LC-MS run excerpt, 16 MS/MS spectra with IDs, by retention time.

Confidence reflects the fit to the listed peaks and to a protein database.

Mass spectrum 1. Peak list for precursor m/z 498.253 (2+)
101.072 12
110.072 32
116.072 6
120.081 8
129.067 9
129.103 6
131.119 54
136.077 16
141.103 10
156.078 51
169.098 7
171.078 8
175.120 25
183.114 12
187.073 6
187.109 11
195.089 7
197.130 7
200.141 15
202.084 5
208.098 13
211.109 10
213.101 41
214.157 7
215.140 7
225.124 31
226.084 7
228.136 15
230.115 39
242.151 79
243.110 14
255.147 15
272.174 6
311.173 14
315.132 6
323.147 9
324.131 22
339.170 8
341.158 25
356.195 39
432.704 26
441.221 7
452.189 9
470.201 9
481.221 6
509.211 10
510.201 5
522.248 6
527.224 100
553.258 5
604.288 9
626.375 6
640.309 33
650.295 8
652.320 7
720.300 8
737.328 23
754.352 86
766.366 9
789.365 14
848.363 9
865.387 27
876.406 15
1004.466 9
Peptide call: IQNIGEQGH - 99%
Intensity explained: 62%
Precursor neutral mass: 994.491 Da
Annotation:
* 101.07 = immonium Q
* 110.07 = immonium H
* 156.08 = y1
* 187.07 = internal GE
* 195.09 = y2-H2O
* 213.10 = y2
* 214.16 = a2
* 225.12 = b2-NH3
* 242.15 = b2
* 243.11 = internal QN
* 315.13 = internal GEQ
* 323.15 = y3-H2O
* 324.13 = y3-NH3
* 339.17 = b3-NH3
* 341.16 = y3
* 356.20 = b3
* 432.70 = y8-H2O^2
* 452.19 = y4-H2O
* 470.20 = y4
* 509.21 = y5-H2O
* 510.20 = y5-NH3
* 527.22 = y5
* 640.31 = y6
* 737.33 = y7-NH3
* 754.35 = y7
* 865.39 = y8-NH3
Probable co-eluting peptide: LNSTAGASGGAYEHR [z=3] - y1 175.12, b2 228.14, y3 441.22, y4 604.29, y7 789.37, y8 876.41, y10 1004.47

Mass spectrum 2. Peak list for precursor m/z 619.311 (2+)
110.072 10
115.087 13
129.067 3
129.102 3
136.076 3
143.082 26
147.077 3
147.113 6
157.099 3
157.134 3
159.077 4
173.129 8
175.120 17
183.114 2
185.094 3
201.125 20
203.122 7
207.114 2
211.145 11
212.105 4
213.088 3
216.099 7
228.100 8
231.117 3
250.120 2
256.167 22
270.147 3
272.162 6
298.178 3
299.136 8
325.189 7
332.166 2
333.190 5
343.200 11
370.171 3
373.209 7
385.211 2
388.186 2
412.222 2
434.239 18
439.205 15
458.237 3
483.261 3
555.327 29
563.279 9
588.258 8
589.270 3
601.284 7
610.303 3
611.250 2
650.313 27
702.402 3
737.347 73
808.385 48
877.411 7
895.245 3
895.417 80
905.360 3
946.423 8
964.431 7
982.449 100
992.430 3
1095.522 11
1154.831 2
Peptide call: AALSSASSETGTR - 99%
Intensity explained: 73%
Source protein: Scaffold attachment factor B1 (SAFB, Q15424)
Protein positions: 17-29
Species: Homo sapiens
Precursor neutral mass: 1236.607 Da
Annotation:
* 115.09 = a2
* 143.08 = b2
* 159.08 = internal SA
* 173.13 = internal LS-CO
* 175.12 = y1
* 183.11 = internal LS-H2O
* 201.13 = internal LS
* 256.17 = b3
* 272.16 = internal ALS
* 325.19 = b4-H2O
* 333.19 = y3
* 343.20 = b4
* 412.22 = b5-H2O
* 434.24 = y4
* 439.21 = y9-H2O^2
* 483.26 = b6-H2O
* 563.28 = y5
* 610.30 = prec-H2O^2
* 650.31 = y6
* 737.35 = y7
* 808.39 = y8
* 877.41 = y9-H2O
* 895.42 = y9
* 964.43 = y10-H2O
* 982.45 = y10

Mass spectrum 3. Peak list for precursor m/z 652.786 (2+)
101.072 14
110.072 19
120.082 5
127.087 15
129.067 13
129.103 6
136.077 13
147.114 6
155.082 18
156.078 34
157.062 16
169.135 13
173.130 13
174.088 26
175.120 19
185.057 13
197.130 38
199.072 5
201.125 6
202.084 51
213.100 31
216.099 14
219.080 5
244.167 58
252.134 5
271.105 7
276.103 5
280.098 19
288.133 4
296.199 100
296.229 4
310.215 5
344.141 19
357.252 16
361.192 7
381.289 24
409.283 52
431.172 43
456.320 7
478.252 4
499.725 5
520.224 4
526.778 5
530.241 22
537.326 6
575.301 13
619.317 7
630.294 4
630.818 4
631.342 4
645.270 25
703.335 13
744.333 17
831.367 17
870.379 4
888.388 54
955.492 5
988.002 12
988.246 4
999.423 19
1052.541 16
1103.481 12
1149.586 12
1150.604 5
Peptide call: NSSQGSVDVSMGH - 99%
Intensity explained: 41%
Source protein: Forkhead box protein K2 (FOXK2, Q01167)
Protein positions: 59-71
Species: Homo sapiens
Precursor neutral mass: 1303.557 Da
Annotation:
* 101.07 = immonium Q
* 110.07 = immonium H
* 156.08 = y1
* 174.09 = a2
* 185.06 = b2-NH3
* 202.08 = b2
* 213.10 = y2
* 271.11 = b3-H2O
* 276.10 = internal SMG
* 344.14 = y3
* 431.17 = y4
* 499.73 = y10-H2O^2
* 530.24 = y5
* 645.27 = y6
* 744.33 = y7
* 831.37 = y8
* 870.38 = y9-H2O
* 888.39 = y9
* 999.42 = y10-NH3
* 1103.48 = y11

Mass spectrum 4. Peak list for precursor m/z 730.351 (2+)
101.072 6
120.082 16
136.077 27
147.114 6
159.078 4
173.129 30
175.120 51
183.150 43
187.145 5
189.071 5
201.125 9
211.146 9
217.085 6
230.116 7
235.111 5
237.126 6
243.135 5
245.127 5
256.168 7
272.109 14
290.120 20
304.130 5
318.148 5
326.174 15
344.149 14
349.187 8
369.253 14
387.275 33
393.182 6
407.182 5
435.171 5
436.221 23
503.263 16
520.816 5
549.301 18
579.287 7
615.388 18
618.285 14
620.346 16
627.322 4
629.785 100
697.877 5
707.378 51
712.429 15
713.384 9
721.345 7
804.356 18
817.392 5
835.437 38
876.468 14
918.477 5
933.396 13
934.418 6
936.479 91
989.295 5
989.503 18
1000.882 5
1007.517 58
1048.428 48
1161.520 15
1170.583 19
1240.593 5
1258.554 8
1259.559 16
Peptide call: MGTYATQSALSSSR - 99%
Intensity explained: 50%
Source protein: Coatomer subunit beta (COPB1, P53618)
Protein positions: 518-531
Species: Homo sapiens
Precursor neutral mass: 1458.687 Da
Annotation:
* 101.07 = immonium Q
* 136.08 = immonium Y
* 159.08 = internal GT
* 173.13 = internal LS-CO
* 175.12 = y1
* 189.07 = b2
* 201.13 = internal LS
* 230.12 = internal TQ
* 235.11 = internal YA
* 245.13 = y2-NH3
* 272.11 = b3-H2O
* 290.12 = b3
* 349.19 = y3
* 393.18 = internal GTYA
* 435.17 = b4-H2O
* 436.22 = y4
* 549.30 = y5
* 620.35 = y6
* 627.32 = y12-H2O^2
* 707.38 = y7
* 721.35 = prec-H2O^2
* 835.44 = y8
* 918.48 = y9-H2O
* 936.48 = y9
* 989.50 = y10-H2O
* 1007.52 = y10
* 1170.58 = y11

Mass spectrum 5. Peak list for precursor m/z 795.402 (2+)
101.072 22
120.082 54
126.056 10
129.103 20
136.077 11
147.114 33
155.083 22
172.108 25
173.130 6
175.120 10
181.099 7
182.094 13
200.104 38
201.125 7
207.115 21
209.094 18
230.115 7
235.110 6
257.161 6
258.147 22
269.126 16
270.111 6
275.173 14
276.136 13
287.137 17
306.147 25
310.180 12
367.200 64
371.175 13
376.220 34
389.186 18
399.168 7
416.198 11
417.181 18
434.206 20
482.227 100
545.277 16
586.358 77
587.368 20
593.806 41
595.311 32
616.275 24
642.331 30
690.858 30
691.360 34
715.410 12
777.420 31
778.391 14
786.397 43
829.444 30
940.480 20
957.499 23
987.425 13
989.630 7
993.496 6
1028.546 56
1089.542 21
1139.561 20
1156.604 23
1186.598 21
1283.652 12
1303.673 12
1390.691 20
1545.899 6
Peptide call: QASFQAQNEPLTQK - 99%
Intensity explained: 56%
Source protein: SR-related and CTD-associated factor 4 (SCAF4, O95104)
Protein positions: 395-408
Species: Homo sapiens
Precursor neutral mass: 1588.789 Da
Annotation:
* 101.07 = a1
* 120.08 = immonium F
* 129.10 = y1-H2O
* 147.11 = y1
* 172.11 = a2
* 182.09 = b2-H2O
* 200.10 = b2
* 207.12 = internal SF-CO
* 230.12 = internal TQ
* 235.11 = internal SF
* 257.16 = y2-H2O
* 258.15 = y2-NH3
* 269.13 = b3-H2O
* 270.11 = b3-NH3
* 275.17 = y2
* 276.14 = internal FQ
* 287.14 = b3
* 306.15 = internal ASF
* 376.22 = y3
* 416.20 = b4-H2O
* 417.18 = b4-NH3
* 434.21 = b4
* 586.36 = y5
* 616.28 = b6-NH3
* 715.41 = y6
* 786.40 = prec-H2O^2
* 829.44 = y7
* 940.48 = y8-NH3
* 957.50 = y8
* 987.43 = b9-NH3
* 1028.55 = y9
* 1139.56 = y10-NH3
* 1156.60 = y10
* 1303.67 = y11
* 1390.69 = y12

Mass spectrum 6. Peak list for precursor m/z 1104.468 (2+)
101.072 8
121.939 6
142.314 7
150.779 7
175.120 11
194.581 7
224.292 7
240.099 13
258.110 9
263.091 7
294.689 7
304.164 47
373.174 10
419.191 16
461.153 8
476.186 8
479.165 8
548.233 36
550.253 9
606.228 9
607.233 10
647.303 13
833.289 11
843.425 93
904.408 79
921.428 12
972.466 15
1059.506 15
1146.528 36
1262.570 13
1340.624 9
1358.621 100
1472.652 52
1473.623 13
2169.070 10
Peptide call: MMSEQENPDSSEPVVEDER - 99%
Intensity explained: 72%
Source protein: Aspartyl/asparaginyl beta-hydroxylase (ASPH, Q12797)
Protein positions: 229-247
Species: Homo sapiens
Precursor neutral mass: 2206.921 Da
Annotation:
* 101.07 = immonium Q
* 175.12 = y1
* 240.10 = internal EQ-H2O
* 258.11 = internal EQ
* 263.09 = b2
* 304.16 = y2
* 419.19 = y3
* 461.15 = b4-H2O
* 476.19 = internal MSEQ
* 479.17 = b4
* 548.23 = y4
* 607.23 = b5
* 647.30 = y5
* 833.29 = b7-NH3
* 843.43 = y7
* 972.47 = y8
* 1059.51 = y9
* 1146.53 = y10
* 1358.62 = y12
* 1472.65 = y13

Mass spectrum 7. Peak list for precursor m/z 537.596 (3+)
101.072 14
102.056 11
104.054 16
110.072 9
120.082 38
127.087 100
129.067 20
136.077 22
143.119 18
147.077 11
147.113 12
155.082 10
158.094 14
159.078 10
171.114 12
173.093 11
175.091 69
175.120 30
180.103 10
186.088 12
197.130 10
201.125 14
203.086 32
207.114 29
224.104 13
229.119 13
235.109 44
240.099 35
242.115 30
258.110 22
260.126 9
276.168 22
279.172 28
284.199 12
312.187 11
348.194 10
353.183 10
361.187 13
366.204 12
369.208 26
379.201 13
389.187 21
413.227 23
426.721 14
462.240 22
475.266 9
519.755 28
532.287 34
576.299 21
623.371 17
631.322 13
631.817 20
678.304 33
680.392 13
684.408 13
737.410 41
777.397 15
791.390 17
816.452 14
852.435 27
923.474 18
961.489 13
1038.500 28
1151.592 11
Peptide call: AMEQLDADGGPLHTR - 99%
Intensity explained: 58%
Source protein: Copine-1 (CPNE1, Q99829)
Protein positions: 457-471
Species: Homo sapiens
Precursor neutral mass: 1609.766 Da
Annotation:
* 101.07 = immonium Q
* 102.06 = immonium E
* 104.05 = immonium M
* 110.07 = immonium H
* 127.09 = internal GP-CO
* 155.08 = internal GP
* 158.09 = y1-NH3
* 175.09 = a2
* 175.12 = y1
* 201.13 = internal LD-CO
* 203.09 = b2
* 207.11 = y3^2
* 229.12 = internal LD
* 240.10 = internal EQ-H2O
* 258.11 = internal EQ
* 276.17 = y2
* 312.19 = y5^2
* 369.21 = y7^2
* 413.23 = y3
* 426.72 = y8^2
* 462.24 = y9^2
* 519.76 = y10^2
* 576.30 = y11^2
* 623.37 = y5
* 631.32 = y12-H2O^2
* 631.82 = y12-NH3^2
* 680.39 = y6
* 737.41 = y7
* 852.44 = y8
* 923.47 = y9
* 1038.50 = y10
* 1151.59 = y11

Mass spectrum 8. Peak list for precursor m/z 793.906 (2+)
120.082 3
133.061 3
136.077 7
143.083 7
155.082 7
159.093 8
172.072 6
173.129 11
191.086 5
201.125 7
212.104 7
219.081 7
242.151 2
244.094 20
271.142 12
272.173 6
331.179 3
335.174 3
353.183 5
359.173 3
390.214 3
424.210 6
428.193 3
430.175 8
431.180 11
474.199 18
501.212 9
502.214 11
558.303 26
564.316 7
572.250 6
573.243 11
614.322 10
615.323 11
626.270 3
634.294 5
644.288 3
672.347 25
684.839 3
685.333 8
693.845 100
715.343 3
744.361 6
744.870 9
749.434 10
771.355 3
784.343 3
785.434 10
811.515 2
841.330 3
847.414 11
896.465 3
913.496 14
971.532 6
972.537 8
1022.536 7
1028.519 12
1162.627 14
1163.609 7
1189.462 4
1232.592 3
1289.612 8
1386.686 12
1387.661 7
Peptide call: VTPGGFDQINPATNR - 99%
Intensity explained: 53%
Source protein: DnaJ homolog subfamily C member 13 (DNAJC13, O75165)
Protein positions: 132-146
Species: Homo sapiens
Precursor neutral mass: 1585.797 Da
Annotation:
* 120.08 = immonium F
* 155.08 = internal PG
* 173.13 = a2
* 201.13 = b2
* 212.10 = internal NP
* 242.15 = internal QI
* 244.09 = internal DQ
* 359.17 = internal PGGF
* 390.21 = y3
* 474.20 = internal PGGFD
* 558.30 = y5
* 672.35 = y6
* 684.84 = y13-H2O^2
* 685.33 = y13-NH3^2
* 693.85 = y13^2
* 744.36 = y14^2
* 744.87 = y14^2 M+1
* 785.43 = y7
* 896.47 = y8-NH3
* 913.50 = y8
* 1028.52 = y9
* 1386.69 = y13

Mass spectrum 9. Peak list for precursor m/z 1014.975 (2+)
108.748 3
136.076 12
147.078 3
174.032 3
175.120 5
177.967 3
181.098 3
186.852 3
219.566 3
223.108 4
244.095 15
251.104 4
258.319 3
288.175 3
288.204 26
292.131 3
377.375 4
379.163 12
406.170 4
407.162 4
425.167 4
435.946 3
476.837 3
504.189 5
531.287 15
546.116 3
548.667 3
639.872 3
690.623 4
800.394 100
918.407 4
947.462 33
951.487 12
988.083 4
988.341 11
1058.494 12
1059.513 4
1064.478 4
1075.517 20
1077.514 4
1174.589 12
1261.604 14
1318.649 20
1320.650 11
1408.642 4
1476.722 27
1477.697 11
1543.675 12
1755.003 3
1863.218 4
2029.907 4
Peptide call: SSSYQGTGSVQFPGDQDLR - 99%
Intensity explained: 71%
Source protein: Cyclin-dependent kinase 12 (CDK12, Q9NYV4)
Protein positions: 1386-1404
Species: Homo sapiens
Precursor neutral mass: 2027.935 Da
Annotation:
* 136.08 = immonium Y
* 147.08 = a2
* 175.12 = y1
* 223.11 = internal SY-CO
* 244.10 = b3-H2O
* 251.10 = internal SY
* 288.20 = y2
* 292.13 = internal YQ
* 379.16 = internal SYQ
* 407.16 = b4-H2O
* 425.17 = b4
* 531.29 = y4
* 800.39 = y7
* 947.46 = y8
* 1058.49 = y9-NH3
* 1064.48 = b11-H2O
* 1075.52 = y9
* 1174.59 = y10
* 1261.60 = y11
* 1318.65 = y12
* 1476.72 = y14

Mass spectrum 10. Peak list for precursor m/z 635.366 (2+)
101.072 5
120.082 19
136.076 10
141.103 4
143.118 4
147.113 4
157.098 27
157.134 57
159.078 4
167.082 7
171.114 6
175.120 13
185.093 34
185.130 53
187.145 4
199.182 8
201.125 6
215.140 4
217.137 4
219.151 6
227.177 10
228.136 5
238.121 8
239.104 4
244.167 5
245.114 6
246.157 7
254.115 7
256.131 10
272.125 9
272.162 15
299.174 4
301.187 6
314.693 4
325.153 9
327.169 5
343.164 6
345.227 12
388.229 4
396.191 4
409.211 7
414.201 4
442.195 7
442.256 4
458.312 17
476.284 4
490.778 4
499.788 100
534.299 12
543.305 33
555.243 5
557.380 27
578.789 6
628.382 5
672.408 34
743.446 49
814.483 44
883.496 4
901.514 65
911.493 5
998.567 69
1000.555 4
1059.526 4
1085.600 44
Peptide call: AISPSAADVLVAR - 99%
Intensity explained: 83%
Source protein: Tether containing UBX domain for GLUT4 (ASPSCR1, Q9BZE9)
Protein positions: 480-492
Species: Homo sapiens
Precursor neutral mass: 1268.717 Da
Annotation:
* 143.12 = internal VA-CO
* 157.10 = internal SP-CO
* 157.13 = a2
* 159.08 = internal SA
* 167.08 = internal SP-H2O
* 171.11 = internal VA
* 175.12 = y1
* 185.09 = internal SP
* 185.13 = b2
* 201.13 = internal IS
* 238.12 = internal PSA-H2O
* 244.17 = a3
* 246.16 = y2
* 254.12 = internal SPS-H2O
* 256.13 = internal PSA
* 272.13 = internal SPS
* 272.16 = b3
* 327.17 = internal PSAA
* 343.16 = internal SPSA
* 345.23 = y3
* 442.20 = internal PSAAD
* 442.26 = y9-H2O^2
* 458.31 = y4
* 490.78 = y10-H2O^2
* 499.79 = y10^2
* 534.30 = y11-H2O^2
* 543.31 = y11^2
* 557.38 = y5
* 672.41 = y6
* 743.45 = y7
* 814.48 = y8
* 883.50 = y9-H2O
* 901.51 = y9
* 998.57 = y10
* 1085.60 = y11

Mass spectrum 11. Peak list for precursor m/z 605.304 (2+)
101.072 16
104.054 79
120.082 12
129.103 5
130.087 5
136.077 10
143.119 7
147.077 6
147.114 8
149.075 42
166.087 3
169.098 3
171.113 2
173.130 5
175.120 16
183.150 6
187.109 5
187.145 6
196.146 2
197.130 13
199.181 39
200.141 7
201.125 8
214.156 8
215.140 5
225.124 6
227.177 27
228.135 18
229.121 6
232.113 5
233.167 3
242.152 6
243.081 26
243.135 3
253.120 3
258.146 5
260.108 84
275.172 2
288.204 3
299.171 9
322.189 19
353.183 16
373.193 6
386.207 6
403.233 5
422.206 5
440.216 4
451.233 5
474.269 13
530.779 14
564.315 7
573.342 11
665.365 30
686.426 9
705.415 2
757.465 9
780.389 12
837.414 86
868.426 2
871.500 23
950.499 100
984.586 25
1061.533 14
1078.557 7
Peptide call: MQIGDTIEFR - 99%
Intensity explained: 63%
Source protein: NADH-cytochrome b5 reductase 3 (CYB5R3, P00387)
Protein positions: 134-143
Species: Homo sapiens
Precursor neutral mass: 1208.593 Da
Annotation:
* 101.07 = immonium Q
* 104.05 = immonium M
* 120.08 = immonium F
* 143.12 = internal IG-CO
* 171.11 = internal IG
* 175.12 = y1
* 187.15 = internal TI-CO
* 197.13 = internal TI-H2O
* 214.16 = internal QI-CO
* 215.14 = internal TI
* 225.12 = internal IE-H2O
* 232.11 = a2
* 242.15 = internal QI
* 243.08 = b2-NH3
* 243.14 = internal IE
* 260.11 = b2
* 299.17 = internal QIG
* 322.19 = y2
* 373.19 = b3
* 451.23 = y3
* 530.78 = y9-H2O^2
* 564.32 = y4
* 665.37 = y5
* 780.39 = y6
* 837.41 = y7
* 950.50 = y8
* 1061.53 = y9-NH3
* 1078.56 = y9

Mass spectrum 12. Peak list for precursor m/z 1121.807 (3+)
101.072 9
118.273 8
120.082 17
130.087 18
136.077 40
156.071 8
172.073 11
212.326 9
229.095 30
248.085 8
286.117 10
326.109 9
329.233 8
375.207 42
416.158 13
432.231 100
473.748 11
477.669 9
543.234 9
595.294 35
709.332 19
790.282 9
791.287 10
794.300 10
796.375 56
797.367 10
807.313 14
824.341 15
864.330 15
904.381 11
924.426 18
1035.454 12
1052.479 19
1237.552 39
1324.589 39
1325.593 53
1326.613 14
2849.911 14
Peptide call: GGNFGGGNYGGGGNYNDFGNYSGQQQSNYGPMK - 90%
Intensity explained: 80%
Source protein: Heterogeneous nuclear ribonucleoprotein A3 (HNRNPA3, P51991)
Protein positions: 315-347
Species: Homo sapiens
Precursor neutral mass: 3362.399 Da
Annotation:
* 101.07 = immonium Q
* 120.08 = immonium F
* 130.09 = y1-NH3
* 136.08 = immonium Y
* 172.07 = internal GN
* 229.10 = b3
* 286.12 = internal GGGN
* 375.21 = y3
* 416.16 = b5-NH3
* 432.23 = y4
* 595.29 = y5
* 709.33 = y6
* 796.38 = y7
* 807.31 = b9-NH3
* 824.34 = b9
* 864.33 = b10-NH3
* 924.43 = y8
* 1035.45 = y9-NH3
* 1052.48 = y9
* 1237.55 = y11
* 1324.59 = y12
* 1325.59 = y12 M+1

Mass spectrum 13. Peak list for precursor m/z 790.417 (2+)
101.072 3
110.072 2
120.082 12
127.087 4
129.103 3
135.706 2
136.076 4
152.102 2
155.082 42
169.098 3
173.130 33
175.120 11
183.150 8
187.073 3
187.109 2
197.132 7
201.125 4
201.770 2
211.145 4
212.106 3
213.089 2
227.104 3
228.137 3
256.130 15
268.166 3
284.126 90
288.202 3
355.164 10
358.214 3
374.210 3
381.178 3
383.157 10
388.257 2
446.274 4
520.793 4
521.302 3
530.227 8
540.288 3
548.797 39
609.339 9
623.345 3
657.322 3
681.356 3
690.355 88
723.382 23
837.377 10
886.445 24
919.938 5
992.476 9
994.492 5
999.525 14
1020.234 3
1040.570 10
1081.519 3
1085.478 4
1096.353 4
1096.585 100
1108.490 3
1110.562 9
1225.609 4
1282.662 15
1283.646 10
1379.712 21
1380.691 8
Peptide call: SIPGEPLYNYASIR - 99%
Intensity explained: 75%
Source protein: EGF domain-specific O-linked N-acetylglucosamine transferase (EOGT, Q5NDL2)
Protein positions: 28-41
Species: Homo sapiens
Precursor neutral mass: 1578.819 Da
Annotation:
* 127.09 = internal PG-CO
* 136.08 = immonium Y
* 155.08 = internal PG
* 173.13 = a2
* 175.12 = y1
* 183.15 = internal IP-CO
* 187.07 = internal GE
* 201.13 = b2
* 211.15 = internal IP
* 227.10 = internal EP
* 268.17 = internal IPG
* 284.13 = internal PGE
* 288.20 = y2
* 358.21 = y3-NH3
* 374.21 = internal PLY
* 381.18 = internal PGEP
* 446.27 = y4
* 540.29 = y9-NH3^2
* 548.80 = y9^2
* 609.34 = y5
* 681.36 = y12-H2O^2
* 690.36 = y12^2
* 723.38 = y6
* 886.45 = y7
* 999.53 = y8
* 1096.59 = y9
* 1225.61 = y10
* 1282.66 = y11
* 1379.71 = y12

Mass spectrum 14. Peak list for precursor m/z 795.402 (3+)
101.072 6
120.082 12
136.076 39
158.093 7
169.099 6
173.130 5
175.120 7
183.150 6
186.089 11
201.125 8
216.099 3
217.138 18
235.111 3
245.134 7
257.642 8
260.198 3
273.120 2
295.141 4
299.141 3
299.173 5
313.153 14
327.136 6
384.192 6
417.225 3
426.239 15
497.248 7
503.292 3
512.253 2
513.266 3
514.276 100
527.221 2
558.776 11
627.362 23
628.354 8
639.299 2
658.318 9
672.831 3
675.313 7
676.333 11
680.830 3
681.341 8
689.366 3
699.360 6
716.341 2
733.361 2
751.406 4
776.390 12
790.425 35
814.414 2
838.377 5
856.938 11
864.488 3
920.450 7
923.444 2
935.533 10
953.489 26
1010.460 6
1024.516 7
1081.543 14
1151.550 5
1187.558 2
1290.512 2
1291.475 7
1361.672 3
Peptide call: MIPSQISYPASQGAYYIPGQGR - 90%
Intensity explained: 68%
Source protein: Eukaryotic translation initiation factor 4 gamma 1 (EIF4G1, Q04637)
Protein positions: 89-110
Species: Homo sapiens
Precursor neutral mass: 2383.184 Da
Annotation:
* 101.07 = immonium Q
* 136.08 = immonium Y
* 158.09 = y1-NH3
* 169.10 = internal PA
* 173.13 = internal IS-CO
* 175.12 = y1
* 186.09 = internal QG
* 201.13 = internal IS
* 216.10 = internal SQ
* 217.14 = a2
* 235.11 = internal AY
* 245.13 = b2
* 257.64 = y5^2
* 273.12 = internal SQG
* 295.14 = internal PSQ-H2O
* 299.14 = internal YY-CO
* 313.15 = internal PSQ
* 327.14 = internal YY
* 384.19 = internal PASQ
* 417.23 = y4
* 426.24 = internal IPSQ
* 497.25 = y5-NH3
* 512.25 = internal PASQGA
* 514.28 = y5
* 627.36 = y6
* 676.33 = internal PSQISY
* 790.43 = y7
* 953.49 = y8
* 1081.54 = y10

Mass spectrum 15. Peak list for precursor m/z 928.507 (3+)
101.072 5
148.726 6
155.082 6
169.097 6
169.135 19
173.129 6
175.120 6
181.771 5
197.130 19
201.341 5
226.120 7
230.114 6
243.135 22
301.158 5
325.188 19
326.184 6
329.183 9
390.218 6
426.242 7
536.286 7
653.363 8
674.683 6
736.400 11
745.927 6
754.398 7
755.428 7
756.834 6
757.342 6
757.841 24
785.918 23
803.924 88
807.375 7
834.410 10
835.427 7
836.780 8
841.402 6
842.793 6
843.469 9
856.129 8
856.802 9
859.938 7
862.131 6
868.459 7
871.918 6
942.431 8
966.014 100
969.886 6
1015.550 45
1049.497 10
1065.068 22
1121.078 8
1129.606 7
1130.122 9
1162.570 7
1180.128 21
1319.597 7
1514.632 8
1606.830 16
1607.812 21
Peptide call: SLGPATQVVPVQPPHLISQPYSPAGSR - 90%
Intensity explained: 57%
Source protein: Peroxisomal membrane protein PEX14 (PEX14, O75381)
Protein positions: 79-105
Species: Homo sapiens
Precursor neutral mass: 2782.499 Da
Annotation:
* 101.07 = immonium Q
* 155.08 = internal GP
* 169.10 = internal PA
* 169.14 = internal VP-CO
* 173.13 = a2
* 175.12 = y1
* 197.13 = internal VP
* 226.12 = internal QP
* 230.11 = internal TQ
* 301.16 = y3-H2O
* 325.19 = internal PVQ
* 329.18 = internal TQV
* 426.24 = b5
* 736.40 = b8-H2O
* 754.40 = b8
* 803.92 = y15^2
* 834.41 = y8
* 966.01 = y18^2
* 1015.55 = y19^2
* 1049.50 = y10
* 1065.07 = y20^2
* 1162.57 = y11
* 1606.83 = y15

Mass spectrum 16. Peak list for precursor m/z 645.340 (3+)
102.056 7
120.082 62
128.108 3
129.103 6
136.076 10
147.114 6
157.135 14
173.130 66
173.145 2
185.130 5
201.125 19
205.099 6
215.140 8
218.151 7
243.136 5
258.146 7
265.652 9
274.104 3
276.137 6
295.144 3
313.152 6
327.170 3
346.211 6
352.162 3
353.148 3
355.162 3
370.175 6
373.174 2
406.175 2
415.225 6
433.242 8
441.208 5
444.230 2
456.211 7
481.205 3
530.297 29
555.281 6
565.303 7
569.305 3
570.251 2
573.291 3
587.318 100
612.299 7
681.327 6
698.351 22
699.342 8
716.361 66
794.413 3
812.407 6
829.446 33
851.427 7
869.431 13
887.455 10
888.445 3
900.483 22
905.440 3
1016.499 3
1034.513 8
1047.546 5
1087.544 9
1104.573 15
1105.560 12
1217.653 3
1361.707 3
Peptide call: SIGSEVGSLGFAIEGPSQAK - 99%
Intensity explained: 87%
Source protein: Filamin-B (FLNB, O75369)
Protein positions: 574-593
Species: Homo sapiens
Precursor neutral mass: 1932.998 Da
Annotation:
* 102.06 = immonium E
* 120.08 = immonium F
* 129.10 = y1-H2O
* 147.11 = y1
* 157.14 = internal AI-CO
* 173.13 = a2
* 185.13 = internal AI
* 201.13 = b2
* 205.10 = internal GF
* 215.14 = internal IE-CO
* 218.15 = y2
* 243.14 = internal IE
* 258.15 = b3
* 265.65 = y5^2
* 274.10 = internal GSE
* 276.14 = internal GFA
* 295.14 = internal PSQ-H2O
* 313.15 = internal PSQ
* 327.17 = b4-H2O
* 346.21 = y3
* 370.18 = internal GPSQ
* 373.17 = internal GSEV
* 415.23 = y8^2
* 433.24 = y4
* 456.21 = b5-H2O
* 530.30 = y5
* 555.28 = b6-H2O
* 569.31 = y6-H2O
* 573.29 = b6
* 587.32 = y6
* 612.30 = b7-H2O
* 698.35 = y7-H2O
* 716.36 = y7
* 829.45 = y8
* 887.46 = b10
* 900.48 = y9
* 1034.51 = b11
* 1047.55 = y10
* 1087.54 = b12-H2O
* 1104.57 = y11
* 1105.56 = b12
* 1217.65 = y12
* 1361.71 = y14

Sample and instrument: This one is from Homo sapiens. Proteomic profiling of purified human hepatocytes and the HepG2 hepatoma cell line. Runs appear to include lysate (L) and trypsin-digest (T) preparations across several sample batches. Experimental condition: method: Q Exactive, LC-MS/MS. The fragments were produced by HCD.